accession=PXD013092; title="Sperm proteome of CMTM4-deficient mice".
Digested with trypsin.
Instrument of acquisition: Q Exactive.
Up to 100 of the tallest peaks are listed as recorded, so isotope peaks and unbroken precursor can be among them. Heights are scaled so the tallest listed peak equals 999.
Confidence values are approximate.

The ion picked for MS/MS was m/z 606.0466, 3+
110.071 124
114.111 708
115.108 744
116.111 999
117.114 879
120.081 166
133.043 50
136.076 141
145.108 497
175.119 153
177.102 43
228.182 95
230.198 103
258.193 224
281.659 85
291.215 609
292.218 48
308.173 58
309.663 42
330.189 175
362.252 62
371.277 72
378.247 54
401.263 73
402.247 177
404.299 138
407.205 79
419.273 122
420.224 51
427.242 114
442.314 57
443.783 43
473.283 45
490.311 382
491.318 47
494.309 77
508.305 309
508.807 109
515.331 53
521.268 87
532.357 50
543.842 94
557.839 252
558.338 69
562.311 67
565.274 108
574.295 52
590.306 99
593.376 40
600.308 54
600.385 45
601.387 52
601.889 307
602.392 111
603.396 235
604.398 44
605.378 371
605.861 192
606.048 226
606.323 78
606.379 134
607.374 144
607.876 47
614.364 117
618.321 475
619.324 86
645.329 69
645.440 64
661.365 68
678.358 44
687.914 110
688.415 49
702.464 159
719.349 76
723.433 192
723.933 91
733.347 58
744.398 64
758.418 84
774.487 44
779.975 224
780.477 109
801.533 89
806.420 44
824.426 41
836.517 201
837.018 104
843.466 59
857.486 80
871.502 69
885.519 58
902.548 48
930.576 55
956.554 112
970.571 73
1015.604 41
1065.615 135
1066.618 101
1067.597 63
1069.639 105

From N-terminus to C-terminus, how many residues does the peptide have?
It has 13 residues.

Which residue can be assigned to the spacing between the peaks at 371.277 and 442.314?
The gap amounts to 71.037; the matching residue is alanine (A) at residue mass 71.037.

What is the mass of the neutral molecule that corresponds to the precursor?
Subtract 1.00728 from the m/z and multiply the result by 3: 1815.118 Da.

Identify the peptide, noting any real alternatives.
[+144.1021]-IIAGDK[+144.1021]EVVIAQK[+144.1021]
Match confidence: 0.99
Other contenders: -

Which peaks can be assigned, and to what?
291.215 → y1
419.273 → y2
490.311 → y3
603.396 → y4
702.464 → y5
801.533 → y6
930.576 → y7
601.889 → y8^2
687.914 → y10^2
723.433 → y11^2
779.975 → y12^2
258.193 → b1
371.277 → b2
442.314 → b3
614.364 → b5
443.783 → b6^2
1015.604 → b7
508.305 → b7^2
557.839 → b8^2
401.263 → y2-H2O
402.247 → y2-NH3
473.283 → y3-NH3
593.376 → y8-NH3^2
230.198 → a1
606.048 → p^3
574.295 → internal GDK[+144.1021]E
600.385 → internal K[+144.1021]EVV
145.108 → tag ion
114.111 → reporter ion
115.108 → reporter ion
116.111 → reporter ion
117.114 → reporter ion
292.218 → y1 M+1
491.318 → y3 M+1
508.807 → b7^2 M+1
558.338 → b8^2 M+1
602.392 → y8^2 M+1
604.398 → y4 M+1
606.379 → p^3 M+1
688.415 → y10^2 M+1
723.933 → y11^2 M+1
780.477 → y12^2 M+1

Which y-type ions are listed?
y1, y2, y3, y4, y5, y6, y7, y8, y10, y11 and y12.